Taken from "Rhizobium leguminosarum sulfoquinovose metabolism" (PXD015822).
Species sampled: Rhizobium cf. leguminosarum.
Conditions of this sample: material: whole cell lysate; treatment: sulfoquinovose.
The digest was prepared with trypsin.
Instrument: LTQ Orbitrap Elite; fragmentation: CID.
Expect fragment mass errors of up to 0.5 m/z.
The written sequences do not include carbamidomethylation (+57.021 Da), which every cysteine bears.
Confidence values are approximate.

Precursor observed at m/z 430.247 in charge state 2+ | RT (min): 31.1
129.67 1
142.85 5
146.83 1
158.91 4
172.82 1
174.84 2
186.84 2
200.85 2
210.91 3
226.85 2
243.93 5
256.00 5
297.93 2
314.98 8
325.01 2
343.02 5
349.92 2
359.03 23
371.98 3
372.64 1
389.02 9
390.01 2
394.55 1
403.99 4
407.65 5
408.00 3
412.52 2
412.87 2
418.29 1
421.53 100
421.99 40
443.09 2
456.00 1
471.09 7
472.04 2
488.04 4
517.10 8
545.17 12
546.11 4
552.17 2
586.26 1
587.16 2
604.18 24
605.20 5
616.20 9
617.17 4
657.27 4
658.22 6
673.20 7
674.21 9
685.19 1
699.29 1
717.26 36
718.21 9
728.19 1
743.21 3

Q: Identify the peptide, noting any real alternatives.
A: AALSLDAAK - 0.98

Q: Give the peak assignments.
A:
- b2, 142.85
- b3, 256.00
- b4, 343.02
- y7^2+, 359.03
- y4, 403.99
- parent-18^2+, 421.53
- parent-17^2+, 421.99
- y5, 517.10
- y6, 604.18
- y6 isotope, 605.20
- y7, 717.26
- y7 isotope, 718.21

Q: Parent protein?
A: Aldehyde dehydrogenase (A4U53_14865, A0A179BX48, Rhizobium leguminosarum), residues 19 to 27; the same sequence is also encoded elsewhere (other genes: 12).

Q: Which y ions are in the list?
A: y4, y5, y6 and y7.

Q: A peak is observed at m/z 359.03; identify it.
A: The peak at m/z 359.03 belongs to y7^2+, i.e. the last 7 residues (LSLDAAK), charge 2+.

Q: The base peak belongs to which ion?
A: m/z 421.53 is identified as parent-18^2+, representing the whole peptide after loss of water.